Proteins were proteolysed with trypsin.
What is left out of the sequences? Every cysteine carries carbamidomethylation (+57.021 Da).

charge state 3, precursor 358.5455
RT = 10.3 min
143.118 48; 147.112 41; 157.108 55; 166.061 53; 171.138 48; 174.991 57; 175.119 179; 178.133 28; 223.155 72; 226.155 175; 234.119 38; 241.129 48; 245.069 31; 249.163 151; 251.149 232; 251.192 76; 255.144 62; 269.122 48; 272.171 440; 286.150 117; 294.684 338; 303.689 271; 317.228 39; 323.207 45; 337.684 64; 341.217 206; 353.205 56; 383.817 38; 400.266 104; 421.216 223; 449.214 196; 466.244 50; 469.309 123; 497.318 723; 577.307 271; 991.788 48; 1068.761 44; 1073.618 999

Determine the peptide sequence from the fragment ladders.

The neutral mass of the precursor (m/z 358.5455, 3+) is 1072.615 Da.

y ladder, starting at 19.018 for water plus a proton, read from the C-terminus:
y1 175.119: +156.101 = R
y2 272.171: +97.052 = P
y3 400.266: +128.095 = K
y4 497.318: +97.052 = P
Last y -> MH+ (whole peptide): 576.30 = a gap, not read here

b fragments, read from the N-terminus, starting with one proton (1.007):
b2 286.150: +285.143 = a gap that may be E + R, or V + W (this step gives no order)
b3 449.214: +163.064 = Y
b4 577.307: +128.093 = K

Combined: (285.143 Da)YKPKPR. These steps give only the mass of each gap.

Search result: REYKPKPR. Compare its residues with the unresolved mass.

285.143: RE, 285.144 by calculation
Peptide mass: 1072.614 Da (calculated).

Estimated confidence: firm
Annotated peaks: {"157.108": "y1-H2O", "175.119": "y1", "226.155": "int. KP", "249.163": "y4²⁺", "255.144": "y2-NH3", "269.122": "b2-NH3", "272.171": "y2", "286.150": "b2", "323.207": "int. PKP", "337.684": "b5²⁺", "400.266": "y3", "421.216": "a3", "449.214": "b3", "497.318": "y4", "577.307": "b4", "1073.618": "p"}